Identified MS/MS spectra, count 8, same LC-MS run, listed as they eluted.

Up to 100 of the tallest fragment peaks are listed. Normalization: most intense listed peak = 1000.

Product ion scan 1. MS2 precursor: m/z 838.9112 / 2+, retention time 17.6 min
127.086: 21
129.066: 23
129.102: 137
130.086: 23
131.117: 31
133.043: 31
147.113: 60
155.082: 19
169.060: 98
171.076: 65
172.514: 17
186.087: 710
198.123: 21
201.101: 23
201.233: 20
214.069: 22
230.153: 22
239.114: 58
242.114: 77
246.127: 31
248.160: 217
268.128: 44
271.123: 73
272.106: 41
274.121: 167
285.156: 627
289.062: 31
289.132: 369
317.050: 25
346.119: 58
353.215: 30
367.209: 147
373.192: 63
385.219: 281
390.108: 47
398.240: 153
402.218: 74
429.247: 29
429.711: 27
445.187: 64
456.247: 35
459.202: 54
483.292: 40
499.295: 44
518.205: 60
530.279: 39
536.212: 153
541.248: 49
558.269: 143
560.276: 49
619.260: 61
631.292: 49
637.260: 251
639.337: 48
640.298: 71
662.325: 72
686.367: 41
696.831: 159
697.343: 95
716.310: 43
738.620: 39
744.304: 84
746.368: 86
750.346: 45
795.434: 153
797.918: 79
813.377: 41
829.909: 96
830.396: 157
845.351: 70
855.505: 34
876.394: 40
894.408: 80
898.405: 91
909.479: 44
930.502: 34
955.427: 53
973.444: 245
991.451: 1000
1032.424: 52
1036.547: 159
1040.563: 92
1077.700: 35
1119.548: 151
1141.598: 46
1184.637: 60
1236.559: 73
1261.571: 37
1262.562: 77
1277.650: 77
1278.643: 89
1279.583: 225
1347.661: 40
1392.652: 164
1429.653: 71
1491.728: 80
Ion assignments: internal-PG-CO = 127.086; y1-H2O = 129.102; y1-NH3 = 130.086; imm C(cam) = 133.043; y1 = 147.113; internal-PG = 155.082; b2-NH3 = 169.060; b2 = 186.087; y2-H2O = 230.153; internal-HT = 239.114; internal-PGS = 242.114; internal-LC[+57.0215]-CO = 246.127; y2 = 248.160; b3-NH3 = 268.128; internal-LC[+57.0215] = 274.121; b3 = 285.156; internal-C[+47.9847]H = 289.062; internal-C[+57.0215]K = 289.132; y3-H2O = 367.209; internal-VLC[+57.0215] = 373.192; y3 = 385.219; internal-TC[+47.9847]H = 390.108; b4 = 398.240; internal-LC[+57.0215]K = 402.218; internal-PGSIT = 456.247; y4-H2O = 518.205; a5 = 530.279; y4 = 536.212; b5-NH3 = 541.248; b5 = 558.269; y10^2+ = 560.276; y11-H2O^2+ = 631.292; y5 = 637.260; y11^2+ = 640.298; b6 = 686.367; y12^2+ = 696.831; y13^2+ = 746.368; y6 = 750.346; precursor-H2O^2+ = 829.909; precursor-NH3^2+ = 830.396; y8-H2O = 876.394; y8 = 894.408; y9-H2O = 973.444; y9 = 991.451; b10 = 1040.563; y10 = 1119.548; b11 = 1141.598; y11-H2O = 1261.571; y11-NH3 = 1262.562; y11 = 1279.583; y12 = 1392.652; b13 = 1429.653; y13 = 1491.728
Peptide: GQVLC[+57.0215]KPGSITC[+47.9847]HTK (0.90)
Mods: carbamidomethylation on C5 and trioxidation on C12

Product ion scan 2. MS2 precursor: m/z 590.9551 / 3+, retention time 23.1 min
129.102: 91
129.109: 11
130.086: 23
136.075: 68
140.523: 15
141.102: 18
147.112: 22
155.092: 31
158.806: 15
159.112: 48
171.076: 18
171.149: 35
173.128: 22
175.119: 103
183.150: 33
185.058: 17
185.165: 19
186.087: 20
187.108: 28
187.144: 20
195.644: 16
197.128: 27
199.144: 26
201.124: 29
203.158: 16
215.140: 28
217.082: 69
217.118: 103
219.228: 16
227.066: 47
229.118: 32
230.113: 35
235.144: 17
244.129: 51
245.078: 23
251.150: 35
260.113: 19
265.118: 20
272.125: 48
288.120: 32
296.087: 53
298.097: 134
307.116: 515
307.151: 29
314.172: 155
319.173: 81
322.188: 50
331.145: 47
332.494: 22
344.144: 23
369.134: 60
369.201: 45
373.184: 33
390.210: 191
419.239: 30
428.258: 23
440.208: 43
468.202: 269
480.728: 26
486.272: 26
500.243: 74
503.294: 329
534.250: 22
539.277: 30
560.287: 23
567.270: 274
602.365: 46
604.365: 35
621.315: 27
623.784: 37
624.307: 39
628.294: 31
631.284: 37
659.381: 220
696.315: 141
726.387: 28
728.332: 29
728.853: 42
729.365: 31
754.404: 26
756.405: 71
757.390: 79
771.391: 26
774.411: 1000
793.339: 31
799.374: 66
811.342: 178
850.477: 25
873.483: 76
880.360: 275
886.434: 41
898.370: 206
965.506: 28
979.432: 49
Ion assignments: internal-SV-CO = 159.112; internal-VV-CO = 171.149; y1 = 175.119; internal-SV = 187.108; internal-VV = 199.144; internal-VE-CO = 201.124; internal-ED-CO = 217.082; internal-ED-H2O = 227.066; internal-VE = 229.118; internal-ED = 245.078; internal-VN[+0.9840]G = 272.125; b2 = 298.097; y3 = 319.173; internal-C[+57.0215]AV = 331.145; internal-VED = 344.144; b3 = 369.134; y4-NH3 = 373.184; y4 = 390.210; a4 = 440.208; b4 = 468.202; y5-NH3 = 486.272; y5 = 503.294; a5 = 539.277; b5 = 567.270; y6 = 602.365; y7 = 659.381; b6 = 696.315; y8-H2O = 756.405; y8-NH3 = 757.390; y8 = 774.411; b7 = 811.342; y9 = 873.483; b8-H2O = 880.360; b8 = 898.370; b9-H2O = 979.432
Peptide: HC[+57.0215]AVVEDSVN[+0.9840]GVLAGSR (0.90)
Mods: carbamidomethylation on C2 and deamidation on N10

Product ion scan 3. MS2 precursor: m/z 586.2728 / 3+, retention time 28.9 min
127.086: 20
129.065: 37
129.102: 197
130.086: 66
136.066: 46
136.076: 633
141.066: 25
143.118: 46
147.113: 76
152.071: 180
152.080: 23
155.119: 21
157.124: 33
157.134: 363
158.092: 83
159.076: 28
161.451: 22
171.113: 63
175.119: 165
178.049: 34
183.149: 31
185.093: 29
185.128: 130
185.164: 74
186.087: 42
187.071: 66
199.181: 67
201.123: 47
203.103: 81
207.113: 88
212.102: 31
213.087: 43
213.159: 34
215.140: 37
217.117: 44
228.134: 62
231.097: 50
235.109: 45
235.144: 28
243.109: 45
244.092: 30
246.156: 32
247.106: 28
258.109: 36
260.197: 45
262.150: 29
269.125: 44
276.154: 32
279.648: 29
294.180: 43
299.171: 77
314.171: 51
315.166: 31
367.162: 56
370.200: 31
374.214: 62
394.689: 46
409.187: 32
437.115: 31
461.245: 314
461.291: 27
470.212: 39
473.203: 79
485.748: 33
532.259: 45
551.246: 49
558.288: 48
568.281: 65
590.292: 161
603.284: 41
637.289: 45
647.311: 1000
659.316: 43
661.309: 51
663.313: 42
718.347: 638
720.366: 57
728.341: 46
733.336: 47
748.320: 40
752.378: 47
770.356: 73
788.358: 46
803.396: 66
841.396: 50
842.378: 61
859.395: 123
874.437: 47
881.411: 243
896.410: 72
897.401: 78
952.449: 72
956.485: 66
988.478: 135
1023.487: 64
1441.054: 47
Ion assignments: internal-AG = 129.065; imm Y = 136.076; y1-NH3 = 158.092; internal-GE-CO = 159.076; y1 = 175.119; internal-GE = 187.071; a2 = 203.103; internal-AY-CO = 207.113; b2-H2O = 213.087; internal-NL = 228.134; b2 = 231.097; internal-AY = 235.109; internal-QN = 243.109; y2 = 246.156; internal-EQ = 258.109; y3 = 374.214; y4 = 461.245; b4 = 473.203; y5 = 590.292; y6 = 647.311; y7 = 718.347; y8 = 881.411; y9 = 952.449; y10 = 1023.487
Peptide: TEQNLM[+15.9949]AAYAGESQAR with an M+1 precursor (0.99)
Mods: oxidation on M6

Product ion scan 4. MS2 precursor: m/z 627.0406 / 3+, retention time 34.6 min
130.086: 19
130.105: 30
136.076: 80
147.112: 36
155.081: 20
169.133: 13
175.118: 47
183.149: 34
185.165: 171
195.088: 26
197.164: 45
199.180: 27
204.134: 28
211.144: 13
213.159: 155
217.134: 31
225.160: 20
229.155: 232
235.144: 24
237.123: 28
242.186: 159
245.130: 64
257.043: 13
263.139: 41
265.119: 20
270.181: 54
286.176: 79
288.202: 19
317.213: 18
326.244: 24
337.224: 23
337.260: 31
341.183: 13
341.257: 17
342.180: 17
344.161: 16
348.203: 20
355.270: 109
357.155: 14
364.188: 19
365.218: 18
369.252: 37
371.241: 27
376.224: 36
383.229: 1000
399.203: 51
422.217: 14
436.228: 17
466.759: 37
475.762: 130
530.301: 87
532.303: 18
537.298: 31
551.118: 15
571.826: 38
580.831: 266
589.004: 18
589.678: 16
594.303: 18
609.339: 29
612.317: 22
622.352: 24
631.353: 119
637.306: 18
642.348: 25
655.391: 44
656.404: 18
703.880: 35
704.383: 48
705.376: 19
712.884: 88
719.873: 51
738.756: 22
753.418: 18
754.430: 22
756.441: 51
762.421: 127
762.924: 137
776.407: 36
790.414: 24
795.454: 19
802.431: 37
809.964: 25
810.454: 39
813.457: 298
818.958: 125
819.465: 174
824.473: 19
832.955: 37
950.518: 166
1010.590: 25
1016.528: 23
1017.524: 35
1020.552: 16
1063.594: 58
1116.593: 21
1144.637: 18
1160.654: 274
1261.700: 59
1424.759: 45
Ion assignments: imm Y = 136.076; b3-H2O^2+ = 169.133; y1 = 175.118; internal-PL-CO = 183.149; internal-IV-CO = 185.165; internal-HG = 195.088; internal-PL = 211.144; internal-IV = 213.159; b2-NH3 = 225.160; internal-VY-CO = 235.144; internal-YT-CO = 237.123; b2 = 242.186; internal-VY = 263.139; internal-YT = 265.119; b3-H2O = 337.260; internal-KIV = 341.257; internal-PLH = 348.203; b3 = 355.270; internal-VYT = 364.188; y3 = 371.241; internal-IVY = 376.224; y9-H2O^2+ = 466.759; y9^2+ = 475.762; y10^2+ = 532.303; y11-H2O^2+ = 571.826; y11^2+ = 580.831; y16^3+ = 589.004; y12-H2O^2+ = 622.352; y12^2+ = 631.353; y6 = 655.391; y13-H2O^2+ = 703.880; y13-H2O^2+ 13C = 704.383; y13^2+ = 712.884; y14-H2O^2+ = 753.418; b14^2+ = 754.430; y7 = 756.441; y14^2+ = 762.421; y14^2+ 13C = 762.924; y8-H2O = 795.454; y15-H2O^2+ = 809.964; y15-NH3^2+ = 810.454; y8 = 813.457; y15^2+ = 818.958; y15^2+ 13C = 819.465; y9 = 950.518; y10 = 1063.594; y11 = 1160.654; y12 = 1261.700; y13 = 1424.759
Peptide: LKIVYTPLHGTGNLPVR with an M+1 precursor (0.99)
Mods: none

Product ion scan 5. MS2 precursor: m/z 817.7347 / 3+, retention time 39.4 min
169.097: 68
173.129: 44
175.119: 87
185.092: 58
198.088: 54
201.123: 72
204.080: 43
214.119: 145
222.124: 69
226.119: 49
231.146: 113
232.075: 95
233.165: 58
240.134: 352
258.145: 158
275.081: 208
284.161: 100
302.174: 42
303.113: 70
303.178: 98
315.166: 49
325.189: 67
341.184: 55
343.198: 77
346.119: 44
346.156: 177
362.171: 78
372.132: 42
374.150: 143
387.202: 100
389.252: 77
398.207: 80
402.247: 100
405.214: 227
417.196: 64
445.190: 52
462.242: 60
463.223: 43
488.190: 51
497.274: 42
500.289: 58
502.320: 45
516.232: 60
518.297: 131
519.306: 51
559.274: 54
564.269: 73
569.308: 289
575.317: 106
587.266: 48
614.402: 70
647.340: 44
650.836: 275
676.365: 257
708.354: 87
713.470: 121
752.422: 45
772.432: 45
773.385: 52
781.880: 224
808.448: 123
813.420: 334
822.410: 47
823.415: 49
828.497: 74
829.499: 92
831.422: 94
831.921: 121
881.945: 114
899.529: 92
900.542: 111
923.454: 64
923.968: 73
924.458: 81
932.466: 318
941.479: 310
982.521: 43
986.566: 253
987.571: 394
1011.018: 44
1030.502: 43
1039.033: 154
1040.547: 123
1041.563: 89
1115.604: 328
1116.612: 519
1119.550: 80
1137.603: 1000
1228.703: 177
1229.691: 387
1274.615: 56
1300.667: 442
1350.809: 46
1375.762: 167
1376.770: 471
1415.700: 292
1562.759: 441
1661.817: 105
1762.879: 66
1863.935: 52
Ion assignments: internal-VT-CO = 173.129; y1 = 175.119; internal-VT = 201.123; internal-AC[+57.0215]-CO = 204.080; b3 = 214.119; internal-AC[+57.0215] = 232.075; internal-GVT-H2O = 240.134; internal-GVT = 258.145; internal-C[+57.0215]GG = 275.081; internal-VTT-H2O = 284.161; internal-VTT = 302.174; internal-AAC[+57.0215] = 303.113; internal-GGVT = 315.166; internal-PVQ = 325.189; internal-AC[+57.0215]GG = 346.119; a4 = 346.156; internal-VFD = 362.171; b4 = 374.150; y3 = 389.252; y7-H2O^2+ = 398.207; y8-H2O^2+ = 462.242; internal-TVFD = 463.223; b6 = 488.190; y4-H2O = 500.289; y4 = 518.297; y10^2+ = 569.308; y5 = 575.317; b7 = 587.266; y11^2+ = 650.836; y6 = 676.365; y12^2+ = 708.354; y13-NH3^2+ = 773.385; y13^2+ = 781.880; y7 = 813.420; y14-H2O^2+ = 822.410; y14^2+ = 831.422; y14^2+ 13C = 831.921; y15^2+ = 881.945; y8-H2O = 923.454; y16-NH3^2+ = 923.968; y8-NH3 = 924.458; y16^2+ = 932.466; y8 = 941.479; y19-NH3^2+ = 1030.502; y19^2+ = 1039.033; y9 = 1040.547; y10 = 1137.603; y11 = 1300.667; y12 = 1415.700; y13 = 1562.759; y14 = 1661.817; y15 = 1762.879; y16 = 1863.935
Peptide: AAAC[+57.0215]GGVTTVFDYPVQHTGETIR with an M+1 precursor (0.99)
Mods: carbamidomethylation on C4

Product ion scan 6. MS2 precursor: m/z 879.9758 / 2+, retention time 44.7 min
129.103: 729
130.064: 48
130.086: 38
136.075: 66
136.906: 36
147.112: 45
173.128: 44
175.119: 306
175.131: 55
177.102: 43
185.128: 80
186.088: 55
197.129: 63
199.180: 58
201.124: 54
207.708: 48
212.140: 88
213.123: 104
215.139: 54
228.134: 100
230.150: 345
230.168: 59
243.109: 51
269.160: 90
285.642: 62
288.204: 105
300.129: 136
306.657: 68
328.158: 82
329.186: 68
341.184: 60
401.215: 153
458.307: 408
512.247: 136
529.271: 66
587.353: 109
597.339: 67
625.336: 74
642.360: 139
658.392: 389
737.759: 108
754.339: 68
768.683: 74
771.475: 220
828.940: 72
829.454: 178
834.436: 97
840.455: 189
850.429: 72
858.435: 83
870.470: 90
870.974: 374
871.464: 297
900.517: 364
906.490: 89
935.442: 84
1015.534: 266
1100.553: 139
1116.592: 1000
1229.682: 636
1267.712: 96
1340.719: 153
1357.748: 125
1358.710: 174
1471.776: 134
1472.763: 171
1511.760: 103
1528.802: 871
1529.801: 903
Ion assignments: y1 = 175.119; internal-IA = 185.128; internal-LT-H2O = 197.129; b2-H2O = 212.140; b2-NH3 = 213.123; internal-LT = 215.139; b2 = 230.150; internal-NQ = 243.109; b3-H2O = 269.160; y2 = 288.204; internal-GNQ = 300.129; b4 = 401.215; y4 = 458.307; b5-NH3 = 512.247; b5 = 529.271; y5 = 587.353; b6-NH3 = 625.336; b6 = 642.360; y6 = 658.392; y7 = 771.475; b8 = 858.435; precursor-H2O^2+ = 870.470; precursor-H2O^2+ 13C = 870.974; y8 = 900.517; y9 = 1015.534; b10 = 1100.553; y10 = 1116.592; y11 = 1229.682; y12-NH3 = 1340.719; y12 = 1357.748; y13 = 1471.776; y14-NH3 = 1511.760; y14 = 1528.802; y14 13C = 1529.801
Peptide: TKGNQLTDEIAEGLLR with an M+1 precursor (0.99)
Mods: none

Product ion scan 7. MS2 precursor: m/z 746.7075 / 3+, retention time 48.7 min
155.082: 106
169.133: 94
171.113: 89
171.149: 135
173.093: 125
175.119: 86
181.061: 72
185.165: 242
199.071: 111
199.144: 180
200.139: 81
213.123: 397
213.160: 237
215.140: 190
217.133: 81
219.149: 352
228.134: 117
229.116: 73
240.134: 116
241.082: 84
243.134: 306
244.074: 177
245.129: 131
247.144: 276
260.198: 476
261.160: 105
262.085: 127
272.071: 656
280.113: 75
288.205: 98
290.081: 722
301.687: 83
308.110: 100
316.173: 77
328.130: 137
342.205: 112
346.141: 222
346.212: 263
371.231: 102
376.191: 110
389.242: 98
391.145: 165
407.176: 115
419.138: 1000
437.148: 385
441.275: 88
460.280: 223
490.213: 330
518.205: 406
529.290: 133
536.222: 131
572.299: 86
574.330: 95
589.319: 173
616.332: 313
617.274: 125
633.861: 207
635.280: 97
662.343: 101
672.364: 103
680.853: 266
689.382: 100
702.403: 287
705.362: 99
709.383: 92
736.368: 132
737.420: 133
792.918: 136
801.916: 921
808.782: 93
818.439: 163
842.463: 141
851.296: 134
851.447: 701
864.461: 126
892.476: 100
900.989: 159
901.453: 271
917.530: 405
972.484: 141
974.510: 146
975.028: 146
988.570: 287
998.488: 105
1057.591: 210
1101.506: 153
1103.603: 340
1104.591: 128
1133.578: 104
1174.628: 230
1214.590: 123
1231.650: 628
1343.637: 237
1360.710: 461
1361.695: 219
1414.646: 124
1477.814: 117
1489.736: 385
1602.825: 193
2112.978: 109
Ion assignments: internal-VV-CO = 171.149; internal-VL-CO = 185.165; internal-VV = 199.144; internal-VL = 213.160; internal-LE-CO = 215.140; internal-FV-CO = 219.149; internal-LE = 243.134; internal-FV = 247.144; y2 = 260.198; a2 = 262.085; b2-H2O = 272.071; internal-C[+57.0215]F-CO = 280.113; b2 = 290.081; internal-C[+57.0215]F = 308.110; internal-VLE = 342.205; internal-FVV = 346.212; y3-H2O = 371.231; y3 = 389.242; internal-C[+57.0215]FV = 407.176; b3-H2O = 419.138; b3 = 437.148; internal-VVLE = 441.275; y4 = 460.280; b4-H2O = 518.205; b4 = 536.222; y5-NH3 = 572.299; y5 = 589.319; y12^2+ = 616.332; b5-H2O = 617.274; b5 = 635.280; y13^2+ = 680.853; y6 = 702.403; y14-H2O^2+ = 736.368; y15-H2O^2+ = 792.918; y15^2+ = 801.916; y16^2+ = 851.447; y17-NH3^2+ = 892.476; y17^2+ = 900.989; y8 = 917.530; y18^2+ = 974.510; y9 = 988.570; y10 = 1103.603; y11 = 1174.628; y12 = 1231.650; y13 = 1360.710; y14 = 1489.736; y15 = 1602.825
Peptide: EC[+57.0215]FVVLEEGADASKIEAEIK with an M+1 precursor (0.99)
Mods: carbamidomethylation on C2

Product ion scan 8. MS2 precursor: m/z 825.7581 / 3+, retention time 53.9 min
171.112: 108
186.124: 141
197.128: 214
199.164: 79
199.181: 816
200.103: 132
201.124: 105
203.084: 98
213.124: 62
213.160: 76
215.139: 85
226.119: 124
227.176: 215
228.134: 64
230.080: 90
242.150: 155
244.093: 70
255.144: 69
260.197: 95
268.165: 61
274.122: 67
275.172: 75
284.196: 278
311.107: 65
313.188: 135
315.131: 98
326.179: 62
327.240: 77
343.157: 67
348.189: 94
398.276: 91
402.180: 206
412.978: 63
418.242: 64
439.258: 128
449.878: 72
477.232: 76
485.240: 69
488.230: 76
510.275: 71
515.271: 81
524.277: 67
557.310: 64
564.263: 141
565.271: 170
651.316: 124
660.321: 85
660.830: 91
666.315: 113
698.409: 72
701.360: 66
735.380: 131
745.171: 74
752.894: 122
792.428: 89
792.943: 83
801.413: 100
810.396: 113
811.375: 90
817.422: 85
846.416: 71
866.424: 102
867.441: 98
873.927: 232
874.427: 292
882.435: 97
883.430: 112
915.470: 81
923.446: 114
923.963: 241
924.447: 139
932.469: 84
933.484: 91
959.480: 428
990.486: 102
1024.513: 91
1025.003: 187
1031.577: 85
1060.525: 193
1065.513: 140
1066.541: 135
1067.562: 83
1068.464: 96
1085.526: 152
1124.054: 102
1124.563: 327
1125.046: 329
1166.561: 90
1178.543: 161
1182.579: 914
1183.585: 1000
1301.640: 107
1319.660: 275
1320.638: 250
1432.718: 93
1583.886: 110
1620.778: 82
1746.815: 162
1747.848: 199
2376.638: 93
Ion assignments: a2 = 199.181; internal-GAA = 200.103; b2 = 227.176; internal-AVG = 228.134; internal-IGA = 242.150; internal-GAD = 244.093; y5-NH3^2+ = 274.122; b3 = 284.196; internal-IGAA = 313.188; internal-GADA = 315.131; y3 = 348.189; y4 = 477.232; b6 = 557.310; y5 = 564.263; y5 13C = 565.271; y12-H2O^2+ = 651.316; y12^2+ = 660.321; y17^2+ = 873.927; y17^2+ 13C = 874.427; y18^2+ = 923.446; y20^2+ = 1024.513; y10 = 1085.526; y23^2+ = 1124.054; y23^2+ 13C = 1124.563; y11 = 1182.579; y11 13C = 1183.585; y12-H2O = 1301.640; y12 = 1319.660; y13 = 1432.718; y17 = 1746.815
Peptide: IIGAAMAVGADAIHPGFGFLSENSK with an M+2 precursor (0.99)
Mods: none

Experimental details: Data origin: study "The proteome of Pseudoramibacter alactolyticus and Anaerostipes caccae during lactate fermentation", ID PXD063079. Species in the dataset: Anaerostipes caccae and Pseudoramibacter alactolyticus. Digest: trypsin. Spectra were acquired by HCD fragmentation; the instrument was Q Exactive.